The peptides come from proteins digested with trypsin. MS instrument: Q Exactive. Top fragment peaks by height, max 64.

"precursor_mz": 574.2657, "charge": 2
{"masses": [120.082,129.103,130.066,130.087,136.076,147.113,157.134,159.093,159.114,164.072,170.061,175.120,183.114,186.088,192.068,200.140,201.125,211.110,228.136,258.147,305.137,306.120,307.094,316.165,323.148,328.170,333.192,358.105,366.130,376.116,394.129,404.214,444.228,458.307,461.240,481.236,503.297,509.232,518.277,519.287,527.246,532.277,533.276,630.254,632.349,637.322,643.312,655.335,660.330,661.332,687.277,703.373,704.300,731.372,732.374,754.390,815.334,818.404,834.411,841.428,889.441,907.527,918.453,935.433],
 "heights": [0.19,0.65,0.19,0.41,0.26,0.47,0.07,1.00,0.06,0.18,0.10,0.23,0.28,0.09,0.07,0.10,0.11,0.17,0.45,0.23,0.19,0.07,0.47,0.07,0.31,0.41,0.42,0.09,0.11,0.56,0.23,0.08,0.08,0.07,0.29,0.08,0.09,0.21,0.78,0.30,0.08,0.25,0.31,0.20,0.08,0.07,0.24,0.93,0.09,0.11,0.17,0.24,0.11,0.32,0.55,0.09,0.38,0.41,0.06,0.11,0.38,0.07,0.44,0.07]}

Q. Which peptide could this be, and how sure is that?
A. (+27.99)-YDSVHGQWK
Reliability: 0.90

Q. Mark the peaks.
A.
129.103  y1-H2O
130.087  y1-NH3
136.076  imm. Y
147.113  y1
159.093  imm. W
164.072  a1
186.088  internal GQ
192.068  b1
307.094  b2
316.165  y2-NH3
323.148  internal HGQ
328.170  y5++
333.192  y2
366.130  a3
376.116  b3-H2O
394.129  b3
444.228  y3-NH3
518.277  y4
630.254  b5
655.335  y5
687.277  b6
754.390  y6
815.334  b7
841.428  y7

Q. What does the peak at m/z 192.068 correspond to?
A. The ion observed at m/z 192.068 is b1. It represents the first residue (Y), charge 1+.